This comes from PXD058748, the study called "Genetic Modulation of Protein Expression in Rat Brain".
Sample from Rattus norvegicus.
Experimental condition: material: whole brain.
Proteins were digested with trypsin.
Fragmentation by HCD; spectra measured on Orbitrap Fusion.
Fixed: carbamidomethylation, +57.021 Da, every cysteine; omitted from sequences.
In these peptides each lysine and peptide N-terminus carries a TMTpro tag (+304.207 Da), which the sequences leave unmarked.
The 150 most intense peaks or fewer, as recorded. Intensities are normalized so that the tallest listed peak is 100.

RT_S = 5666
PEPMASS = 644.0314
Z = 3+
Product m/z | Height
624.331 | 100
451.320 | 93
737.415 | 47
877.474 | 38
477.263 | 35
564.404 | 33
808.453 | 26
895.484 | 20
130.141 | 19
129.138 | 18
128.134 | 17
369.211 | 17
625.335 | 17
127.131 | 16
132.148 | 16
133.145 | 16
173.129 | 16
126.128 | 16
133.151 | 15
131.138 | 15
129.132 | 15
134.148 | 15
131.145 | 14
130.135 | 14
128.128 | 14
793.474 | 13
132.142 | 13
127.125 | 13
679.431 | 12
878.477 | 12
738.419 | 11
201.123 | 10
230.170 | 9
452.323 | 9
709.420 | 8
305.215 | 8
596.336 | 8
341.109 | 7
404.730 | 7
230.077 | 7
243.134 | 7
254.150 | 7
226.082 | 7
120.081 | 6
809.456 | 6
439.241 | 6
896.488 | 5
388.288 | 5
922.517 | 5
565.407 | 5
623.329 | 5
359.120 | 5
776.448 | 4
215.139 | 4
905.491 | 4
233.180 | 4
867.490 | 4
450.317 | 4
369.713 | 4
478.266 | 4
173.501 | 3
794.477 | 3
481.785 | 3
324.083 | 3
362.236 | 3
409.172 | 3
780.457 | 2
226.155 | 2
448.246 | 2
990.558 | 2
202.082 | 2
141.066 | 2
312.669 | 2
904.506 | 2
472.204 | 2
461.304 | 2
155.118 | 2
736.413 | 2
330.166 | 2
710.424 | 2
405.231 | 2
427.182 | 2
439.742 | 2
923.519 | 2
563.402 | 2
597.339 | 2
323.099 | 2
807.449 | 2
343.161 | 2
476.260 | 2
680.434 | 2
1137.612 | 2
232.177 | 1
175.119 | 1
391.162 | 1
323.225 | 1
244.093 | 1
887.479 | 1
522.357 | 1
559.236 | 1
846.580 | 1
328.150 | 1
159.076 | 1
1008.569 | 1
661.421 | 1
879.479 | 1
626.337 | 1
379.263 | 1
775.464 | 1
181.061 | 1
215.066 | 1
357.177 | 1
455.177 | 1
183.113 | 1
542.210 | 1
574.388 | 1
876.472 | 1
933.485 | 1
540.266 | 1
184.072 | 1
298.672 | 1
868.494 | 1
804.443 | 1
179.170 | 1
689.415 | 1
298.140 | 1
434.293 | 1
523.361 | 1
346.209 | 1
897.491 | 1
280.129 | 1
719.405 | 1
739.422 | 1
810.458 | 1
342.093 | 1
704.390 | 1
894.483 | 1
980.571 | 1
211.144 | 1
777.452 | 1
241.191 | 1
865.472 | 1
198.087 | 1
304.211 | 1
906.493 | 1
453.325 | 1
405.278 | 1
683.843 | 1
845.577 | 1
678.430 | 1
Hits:
#1 GDFLASLENDIK 99%
Chemical formula: C74[13C]14H142N16[15N]4O27
Monoisotopic mass: 1929.0704 Da
Mass error: +1.0 ppm
Intensity explained: 86%
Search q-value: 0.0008
Observed mass: 1929.072 Da
Fragment assignments: 624.33: b3, 451.32: y1, 737.42: b4, 877.47: b6-H2O, 477.26: b2, 564.40: y2, 808.45: b5, 895.48: b6, 130.14: reporter, 129.14: reporter, 128.13: reporter, 625.34: b3 iso1, 127.13: reporter, 132.15: reporter, 133.15: reporter, 173.13: int. SL-CO, 126.13: reporter, 133.15: reporter, 131.14: reporter, 129.13: reporter, 134.15: reporter, 131.15: reporter, 130.14: reporter, 128.13: reporter, 793.47: y4, 132.14: reporter, 127.13: reporter, 679.43: y3, 878.48: b6-H2O iso1, 738.42: b4 iso1, 201.12: int. SL, 452.32: y1 iso1, 709.42: a4, 305.22: whole tag, 596.34: a3, 341.11: int. END-H2O, 230.08: int. ND, 243.13: int. LE, 226.08: int. EN-H2O, 120.08: imm. F, 809.46: b5 iso1, 896.49: b6 iso1, 922.52: y5, 565.41: y2 iso1, 359.12: int. END, 776.45: y4-NH3, 215.14: int. LE-CO, 905.49: y5-NH3, 867.49: a6, 478.27: b2 iso1, 794.48: y4 iso1, 362.24: b1, 780.46: a5, 990.56: b7-H2O, 202.08: int. ND-CO, 141.07: int. AS-H2O, 904.51: y5-H2O, 472.20: int. LEND, 330.17: int. SLE, 710.42: a4 iso1, 923.52: y5 iso1, 597.34: a3 iso1, 343.16: int. NDI, 680.43: y3 iso1, 1137.61: b8, 244.09: int. EN, 159.08: int. AS, 1008.57: b7, 661.42: y3-H2O, 879.48: b6-H2O iso2, 626.34: b3 iso2, 775.46: y4-H2O, 357.18: int. LEN, 183.11: int. SL-H2O, 868.49: a6 iso1, 434.29: y1-NH3, 897.49: b6 iso2, 719.41: b4-H2O, 739.42: b4 iso2, 810.46: b5 iso2, 980.57: a7, 777.45: y4-NH3 iso1, 906.49: y5-NH3 iso1, 453.33: y1 iso2